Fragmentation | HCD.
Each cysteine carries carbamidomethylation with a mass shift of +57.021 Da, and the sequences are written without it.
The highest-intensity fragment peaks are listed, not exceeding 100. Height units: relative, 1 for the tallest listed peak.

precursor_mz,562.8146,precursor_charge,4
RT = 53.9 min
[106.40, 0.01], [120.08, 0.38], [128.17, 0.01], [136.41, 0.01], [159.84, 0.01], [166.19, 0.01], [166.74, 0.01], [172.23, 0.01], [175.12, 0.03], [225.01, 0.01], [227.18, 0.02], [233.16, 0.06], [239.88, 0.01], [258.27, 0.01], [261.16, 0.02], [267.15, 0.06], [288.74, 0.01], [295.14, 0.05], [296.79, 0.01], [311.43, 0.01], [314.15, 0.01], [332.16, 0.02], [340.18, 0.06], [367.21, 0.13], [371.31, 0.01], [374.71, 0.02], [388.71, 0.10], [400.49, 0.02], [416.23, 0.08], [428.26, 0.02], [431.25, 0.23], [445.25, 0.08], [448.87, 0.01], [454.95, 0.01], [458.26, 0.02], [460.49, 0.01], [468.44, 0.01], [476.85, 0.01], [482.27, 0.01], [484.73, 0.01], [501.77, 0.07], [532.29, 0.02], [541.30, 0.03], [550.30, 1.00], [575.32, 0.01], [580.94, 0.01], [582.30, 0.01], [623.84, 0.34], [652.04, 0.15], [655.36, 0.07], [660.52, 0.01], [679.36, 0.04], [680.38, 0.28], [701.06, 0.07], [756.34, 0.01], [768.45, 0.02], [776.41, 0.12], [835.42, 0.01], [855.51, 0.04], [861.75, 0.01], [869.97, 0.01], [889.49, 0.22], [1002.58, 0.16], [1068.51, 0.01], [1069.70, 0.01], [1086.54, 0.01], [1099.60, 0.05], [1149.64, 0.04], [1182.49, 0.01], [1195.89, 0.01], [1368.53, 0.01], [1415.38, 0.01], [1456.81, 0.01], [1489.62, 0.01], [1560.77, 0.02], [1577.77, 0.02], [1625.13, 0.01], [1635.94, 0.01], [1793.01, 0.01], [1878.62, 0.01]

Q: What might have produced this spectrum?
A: FFIRDPILFPSFIHSQKR (0.99)

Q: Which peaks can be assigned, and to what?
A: 175.12 = y1 +R, 655.36 = y5, 768.45 = y6 +I, 458.26 = y7 2+ +F, 501.77 = y8 2+ +S, 1099.60 = y9 +P, 550.30 = y9 2+, 367.21 = y9 3+, 623.84 = y10 2+ +F, 416.23 = y10 3+, 680.38 = y11 2+ +L, 652.04 = y16 3+, 701.06 = y17 3+ +F, 295.14 = b2 +FF, 679.36 = b5 +IRD, 340.18 = b5 2+, 776.41 = b6 +P, 388.71 = b6 2+, 889.49 = b7 +I, 445.25 = b7 2+, 1002.58 = b8 +L, 1149.64 = b9 +F, 575.32 = b9 2+, 541.30 = y9-H2O 2+, 267.15 = a2, 227.18 = int IL, 233.16 = int FI-CO, 261.16 = int FI, 314.15 = int FPS-H2O, 332.16 = int FPS, 482.27 = int IRDP, 532.29 = int FIRD, 582.30 = int PSFIH, 120.08 = immonium F

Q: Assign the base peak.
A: You are looking at y9 2+ at m/z 550.30, which corresponds to the last 9 residues (PSFIHSQKR), charge 2+.

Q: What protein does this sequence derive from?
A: Catalase (CAT, P04040), residues 153 to 170.

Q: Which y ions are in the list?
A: y1, y5, y6, y7, y8, y9, y10, y11, y16 and y17.

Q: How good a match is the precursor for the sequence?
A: With a calculated m/z of 562.8152, the error comes to -1.1 ppm.